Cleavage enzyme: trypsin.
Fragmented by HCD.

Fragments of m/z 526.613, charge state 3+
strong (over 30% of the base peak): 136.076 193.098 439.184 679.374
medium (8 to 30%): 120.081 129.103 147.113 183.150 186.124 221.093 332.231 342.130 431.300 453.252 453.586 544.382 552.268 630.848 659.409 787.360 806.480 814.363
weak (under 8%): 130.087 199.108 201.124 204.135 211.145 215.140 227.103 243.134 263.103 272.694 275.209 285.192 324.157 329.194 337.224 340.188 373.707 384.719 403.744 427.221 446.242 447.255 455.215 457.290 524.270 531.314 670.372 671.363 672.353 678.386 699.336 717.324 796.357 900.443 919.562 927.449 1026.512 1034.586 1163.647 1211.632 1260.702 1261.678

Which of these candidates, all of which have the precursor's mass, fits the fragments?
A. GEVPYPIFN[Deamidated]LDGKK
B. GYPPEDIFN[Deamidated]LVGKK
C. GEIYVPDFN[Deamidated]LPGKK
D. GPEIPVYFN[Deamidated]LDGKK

Choose B, GYPPEDIFN[Deamidated]LVGKK.

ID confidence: 0.99
What each peak is:
* 120.081 = imm F
* 129.103 = y1-H2O
* 130.087 = y1-NH3
* 136.076 = imm Y
* 147.113 = y1
* 186.124 = int GK
* 193.098 = a2
* 199.108 = int PE-CO
* 221.093 = b2
* 227.103 = int PE
* 263.103 = int FN[Deamidated]
* 272.694 = y5++
* 275.209 = y2
* 285.192 = int VGK
* 324.157 = int PPE
* 332.231 = y3
* 342.130 = int PED
* 403.744 = y7++
* 431.300 = y4
* 439.184 = int PPED
* 453.252 = y12+++
* 453.586 = y12+++ isotope
* 455.215 = int PEDI
* 544.382 = y5
* 552.268 = int PPEDI
* 630.848 = y11++
* 659.409 = y6
* 670.372 = y12-H2O++
* 679.374 = y12++
* 699.336 = int PPEDIF
* 806.480 = y7
* 919.562 = y8
* 1034.586 = y9
* 1163.647 = y10
* 1260.702 = y11